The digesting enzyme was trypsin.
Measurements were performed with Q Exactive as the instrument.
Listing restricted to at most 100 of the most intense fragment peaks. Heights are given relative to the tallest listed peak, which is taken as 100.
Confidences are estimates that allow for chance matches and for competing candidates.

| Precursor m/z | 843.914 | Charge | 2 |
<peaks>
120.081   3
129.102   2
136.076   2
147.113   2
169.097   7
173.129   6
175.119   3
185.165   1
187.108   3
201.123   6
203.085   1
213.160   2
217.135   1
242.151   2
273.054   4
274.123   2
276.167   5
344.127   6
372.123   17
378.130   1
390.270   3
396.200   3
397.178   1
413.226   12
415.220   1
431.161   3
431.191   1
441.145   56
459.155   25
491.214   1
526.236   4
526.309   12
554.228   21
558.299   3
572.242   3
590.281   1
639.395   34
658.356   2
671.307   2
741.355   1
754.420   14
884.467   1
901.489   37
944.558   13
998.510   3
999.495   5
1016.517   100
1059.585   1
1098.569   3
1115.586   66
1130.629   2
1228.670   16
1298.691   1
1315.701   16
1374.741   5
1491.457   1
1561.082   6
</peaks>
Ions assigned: y1 = 175.119; y2 = 276.167; y3 = 413.226; y4 = 526.309; y5 = 639.395; y6 = 754.420; y7 = 901.489; y8 = 1016.517; y9 = 1115.586; y9^2 = 558.299; y10 = 1228.670; y11 = 1315.701; y11^2 = 658.356; b2 = 273.054; b3 = 372.123; b4 = 459.155; b5 = 572.242; b6 = 671.307; y3-NH3 = 396.200; y7-NH3 = 884.467; y8-H2O = 998.510; y8-NH3 = 999.495; b4-H2O = 441.145; b5-H2O = 554.228; a3 = 344.127; a4 = 431.161; int(VS-H2O) = 169.097; int(SL-CO) = 173.129; int(LV-CO) = 185.165; int(VS) = 187.108; int(SL) = 201.123; int(LV) = 213.160; int(DFD) = 378.130; int(SLVD) = 415.220; int(DFDL) = 491.214; imm. F = 120.081
Peptide: C[Pyro-carbamidomethyl]EVSLVDFDLLHTR
Conf.: likely